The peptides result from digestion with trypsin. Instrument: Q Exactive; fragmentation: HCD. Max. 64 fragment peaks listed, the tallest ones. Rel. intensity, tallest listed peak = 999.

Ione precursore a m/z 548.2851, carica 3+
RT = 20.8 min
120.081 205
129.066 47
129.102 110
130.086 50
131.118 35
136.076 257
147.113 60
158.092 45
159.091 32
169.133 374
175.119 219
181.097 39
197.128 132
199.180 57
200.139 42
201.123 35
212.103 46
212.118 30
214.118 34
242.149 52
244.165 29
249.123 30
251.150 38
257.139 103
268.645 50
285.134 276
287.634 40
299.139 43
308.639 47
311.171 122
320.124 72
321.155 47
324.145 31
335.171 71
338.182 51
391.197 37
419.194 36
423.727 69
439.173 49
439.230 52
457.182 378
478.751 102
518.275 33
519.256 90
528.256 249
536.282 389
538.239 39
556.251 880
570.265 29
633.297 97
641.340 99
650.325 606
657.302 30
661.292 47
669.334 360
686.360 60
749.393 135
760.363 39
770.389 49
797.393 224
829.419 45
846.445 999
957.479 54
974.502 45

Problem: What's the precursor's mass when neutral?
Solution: Result 1641.833 Da; calc: (m/z − 1.00728) × 3.

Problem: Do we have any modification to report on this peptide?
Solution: No reportable modification.

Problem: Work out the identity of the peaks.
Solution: {"y1 +R": 175.119, "y2 +Y": 338.182, "y3 +T": 439.230, "y4 +P": 536.282, "y4^2+": 268.645, "y5 +N": 650.325, "y6 +V": 749.393, "y7 +P": 846.445, "y7^2+": 423.727, "y8 +Q": 974.502, "b2 +HF": 285.134, "b4 +GD": 457.182, "b5 +V": 556.251, "b6 +L": 669.334, "b6^2+": 335.171, "b7 +Q": 797.393, "y1-17": 158.092, "y2-17": 321.155, "y4-18": 518.275, "y4-17": 519.256, "y5-17": 633.297, "y7-17": 829.419, "y8-17": 957.479, "y8-18^2+": 478.751, "b3-18": 324.145, "b4-18": 439.173, "b5-18": 538.239, "a2": 257.139, "a5": 528.256, "a6": 641.340, "int(PV-28)": 169.133, "int(PV)": 197.128, "int(NP)": 212.103, "int(VN)": 214.118, "int(LQ)": 242.149, "int(PVN)": 311.171, "int(FGD)": 320.124, "int(FGDV)": 419.194, "imm F": 120.081, "imm Y": 136.076}

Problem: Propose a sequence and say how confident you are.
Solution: HFGDVLQPVNPTYR - near certain

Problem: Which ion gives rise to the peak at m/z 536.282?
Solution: The peak at m/z 536.282 comes from y4, that is, the last 4 residues (PTYR), charge 1+.

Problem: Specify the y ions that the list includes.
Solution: y1, y2, y3, y4, y5, y6, y7 and y8.